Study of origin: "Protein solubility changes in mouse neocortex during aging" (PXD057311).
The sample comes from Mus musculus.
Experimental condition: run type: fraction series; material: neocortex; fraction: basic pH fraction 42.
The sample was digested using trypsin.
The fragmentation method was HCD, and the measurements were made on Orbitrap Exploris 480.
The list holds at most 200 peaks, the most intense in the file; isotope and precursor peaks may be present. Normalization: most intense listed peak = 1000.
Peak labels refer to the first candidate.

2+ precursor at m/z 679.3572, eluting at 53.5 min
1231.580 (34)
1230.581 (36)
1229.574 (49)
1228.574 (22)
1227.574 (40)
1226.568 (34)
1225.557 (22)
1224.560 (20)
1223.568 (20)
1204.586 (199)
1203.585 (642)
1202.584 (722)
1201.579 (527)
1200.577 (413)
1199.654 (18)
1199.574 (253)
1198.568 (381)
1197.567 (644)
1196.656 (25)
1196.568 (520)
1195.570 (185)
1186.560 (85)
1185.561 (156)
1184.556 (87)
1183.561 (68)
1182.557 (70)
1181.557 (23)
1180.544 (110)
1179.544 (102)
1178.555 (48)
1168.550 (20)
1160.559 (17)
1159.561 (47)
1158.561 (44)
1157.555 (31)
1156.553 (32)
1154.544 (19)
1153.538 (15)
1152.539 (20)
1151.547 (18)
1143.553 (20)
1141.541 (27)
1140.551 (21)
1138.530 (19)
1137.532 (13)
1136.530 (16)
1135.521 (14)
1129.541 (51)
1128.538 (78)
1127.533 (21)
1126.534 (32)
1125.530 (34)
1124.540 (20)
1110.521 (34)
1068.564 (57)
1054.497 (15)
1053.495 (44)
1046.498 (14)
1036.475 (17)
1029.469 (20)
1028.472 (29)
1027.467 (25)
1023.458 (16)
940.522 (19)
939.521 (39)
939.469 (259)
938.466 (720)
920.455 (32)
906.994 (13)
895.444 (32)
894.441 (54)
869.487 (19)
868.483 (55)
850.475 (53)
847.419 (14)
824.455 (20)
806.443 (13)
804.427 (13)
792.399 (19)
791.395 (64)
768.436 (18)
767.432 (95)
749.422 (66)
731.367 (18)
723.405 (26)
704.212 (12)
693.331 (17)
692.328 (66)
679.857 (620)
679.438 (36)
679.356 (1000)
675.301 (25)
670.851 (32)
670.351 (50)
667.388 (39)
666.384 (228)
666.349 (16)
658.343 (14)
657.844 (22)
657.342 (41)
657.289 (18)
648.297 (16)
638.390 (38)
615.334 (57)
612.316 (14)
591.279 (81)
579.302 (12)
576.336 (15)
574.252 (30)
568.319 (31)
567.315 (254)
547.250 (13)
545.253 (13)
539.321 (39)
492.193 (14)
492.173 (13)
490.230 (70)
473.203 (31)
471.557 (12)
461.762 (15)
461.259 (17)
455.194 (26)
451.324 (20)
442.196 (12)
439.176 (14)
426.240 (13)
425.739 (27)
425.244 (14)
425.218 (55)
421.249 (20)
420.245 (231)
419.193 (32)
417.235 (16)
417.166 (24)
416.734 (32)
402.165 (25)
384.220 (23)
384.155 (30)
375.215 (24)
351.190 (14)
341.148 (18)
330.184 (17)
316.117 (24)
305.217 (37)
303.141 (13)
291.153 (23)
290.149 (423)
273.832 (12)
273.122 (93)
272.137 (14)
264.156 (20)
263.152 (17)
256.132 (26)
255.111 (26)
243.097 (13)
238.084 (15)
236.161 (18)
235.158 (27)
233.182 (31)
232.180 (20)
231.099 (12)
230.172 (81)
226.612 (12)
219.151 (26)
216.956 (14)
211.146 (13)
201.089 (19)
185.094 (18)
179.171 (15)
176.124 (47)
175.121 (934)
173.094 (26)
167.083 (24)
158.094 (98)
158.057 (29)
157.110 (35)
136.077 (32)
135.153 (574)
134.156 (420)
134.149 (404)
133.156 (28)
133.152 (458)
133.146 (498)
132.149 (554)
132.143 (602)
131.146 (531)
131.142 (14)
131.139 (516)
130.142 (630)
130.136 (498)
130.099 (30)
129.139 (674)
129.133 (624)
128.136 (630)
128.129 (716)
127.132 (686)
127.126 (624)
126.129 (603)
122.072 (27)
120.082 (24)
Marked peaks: 679.356 is prec++, 175.121 is y(1)+, 938.466 is y(8)+, 128.129 is reporter ion, 127.132 is reporter ion, 129.139 is reporter ion, 130.142 is reporter ion, 128.136 is reporter ion, 129.133 is reporter ion, 127.126 is reporter ion, 679.857 is prec++ 13C, 126.129 is reporter ion, 132.143 is reporter ion, 135.153 is reporter ion, 132.149 is reporter ion, 131.146 is reporter ion, 131.139 is reporter ion, 133.146 is reporter ion, 130.136 is reporter ion, 133.152 is reporter ion, 290.149 is y(2)+, 134.156 is reporter ion, 134.149 is reporter ion, 939.469 is y(8)+ 13C, 567.315 is b(2)+, 420.245 is b(1)+, 666.384 is b(3)+, 158.094 is y(1)-NH3+, 767.432 is b(4)+, 273.122 is y(2)-NH3+, 591.279 is y(5)+, 490.230 is y(4)+, 692.328 is y(6)+, 749.422 is b(4)-H2O+, 791.395 is y(7)+, 1068.564 is b(7)+, 868.483 is b(5)+, 850.475 is b(5)-H2O+, 670.351 is prec-H2O++, 176.124 is y(1)+ 13C, 667.388 is b(3)+ 13C, 539.321 is a(2)+, 939.521 is b(6)+, 638.390 is a(3)+, 305.217 is cleaved tag, 157.110 is y(1)-H2O+, 920.455 is y(8)-H2O+, 670.851 is prec-H2O++ 13C, 419.193 is y(3)+, 473.203 is y(4)-NH3+, 568.319 is b(2)+ 13C, 574.252 is y(5)-NH3+, 133.156 is reporter ion, 173.094 is int(TA), 402.165 is y(3)-NH3+, 675.301 is y(6)-NH3+, 120.082 is imm(F), 316.117 is int(AED), 417.166 is int(TAED), 291.153 is y(2)+ 13C, 421.249 is b(1)+ 13C, 869.487 is b(5)+ 13C, 792.399 is y(7)+ 13C, 201.089 is int(AE), 940.522 is b(6)+ 13C, 768.436 is b(4)+ 13C, 693.331 is y(6)+ 13C, 272.137 is y(2)-H2O+, 131.142 is reporter ion
ID: [TMTpro]-DFVTTAEDR, probability 99%
Formula: C52[13C]7H93N13[15N]2O21
Theoretical neutral mass: 1356.6846 Da
Precursor error: +11.2 ppm
Share of listed intensity explained: 68%
Bonds covered: 8 of 8
Source protein: Phospholipase A-2-activating protein (Plaa, P27612)
Protein positions: 245-253
Measured neutral mass: 1356.700 Da
Stretches of unproven order: none